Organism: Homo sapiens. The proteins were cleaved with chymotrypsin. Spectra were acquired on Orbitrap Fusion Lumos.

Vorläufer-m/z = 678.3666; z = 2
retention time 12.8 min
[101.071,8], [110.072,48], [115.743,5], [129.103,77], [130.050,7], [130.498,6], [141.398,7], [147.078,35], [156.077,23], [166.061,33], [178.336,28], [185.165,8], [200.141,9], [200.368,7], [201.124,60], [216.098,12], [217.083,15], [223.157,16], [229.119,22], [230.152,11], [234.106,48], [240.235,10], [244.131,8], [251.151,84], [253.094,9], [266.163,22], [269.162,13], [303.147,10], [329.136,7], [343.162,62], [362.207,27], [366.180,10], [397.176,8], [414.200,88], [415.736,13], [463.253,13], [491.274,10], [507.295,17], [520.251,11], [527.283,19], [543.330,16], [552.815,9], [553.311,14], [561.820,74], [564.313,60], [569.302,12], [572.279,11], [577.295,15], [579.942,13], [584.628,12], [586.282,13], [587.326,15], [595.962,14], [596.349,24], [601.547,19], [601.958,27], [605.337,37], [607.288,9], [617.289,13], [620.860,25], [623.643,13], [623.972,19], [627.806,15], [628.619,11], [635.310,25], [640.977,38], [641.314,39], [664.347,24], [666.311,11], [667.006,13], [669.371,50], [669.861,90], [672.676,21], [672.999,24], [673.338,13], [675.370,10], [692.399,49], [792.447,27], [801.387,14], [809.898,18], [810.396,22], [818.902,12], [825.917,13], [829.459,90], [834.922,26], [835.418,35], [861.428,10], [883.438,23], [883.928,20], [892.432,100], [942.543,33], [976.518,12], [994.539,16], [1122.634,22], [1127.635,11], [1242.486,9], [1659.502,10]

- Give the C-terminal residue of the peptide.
  Glutamine [Q].

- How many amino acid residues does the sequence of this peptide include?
  Number of residues: 12.

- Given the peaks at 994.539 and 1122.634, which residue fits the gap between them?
  With a residue mass of 128.095, lysine (K) matches the gap of 128.095.

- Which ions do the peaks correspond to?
  147.078 y1 +Q, 234.106 y2 +S, 362.207 y3 +K, 463.253 y4 +T, 692.399 y6 +KT, 829.459 y7 +H, 942.543 y8 +L, 507.295 y9^2 +A, 1127.635 y10 +N, 564.313 y10^2, 620.860 y11^2 +L, 229.119 b2 +DL, 343.162 b3 +N, 414.200 b4 +A, 527.283 b5 +L, 664.347 b6 +H, 792.447 b7 +K, 994.539 b9 +TT, 1122.634 b10 +K, 561.820 b10^2, 605.337 b11^2 +S, 130.050 y1-NH3, 216.098 y2-H2O, 217.083 y2-NH3, 675.370 y6-NH3, 397.176 b4-NH3, 976.518 b9-H2O, 552.815 b10-H2O^2, 553.311 b10-NH3^2, 201.124 a2, 669.371 prec-H2O^2, 669.861 prec-NH3^2, 223.157 int LH-CO, 230.152 int KT, 251.151 int LH, 266.163 int HK, 101.071 imm Q, 110.072 imm H

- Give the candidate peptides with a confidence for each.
  DLNALHKTTKSQ [0.99]

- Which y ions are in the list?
  y1, y2, y3, y4, y6, y7, y8, y9, y10 and y11.

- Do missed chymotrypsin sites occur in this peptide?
  2 in total, after L2 and L5.

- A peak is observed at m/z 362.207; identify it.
  The peak at m/z 362.207 is y3: the last 3 residues (KSQ), charge 1+.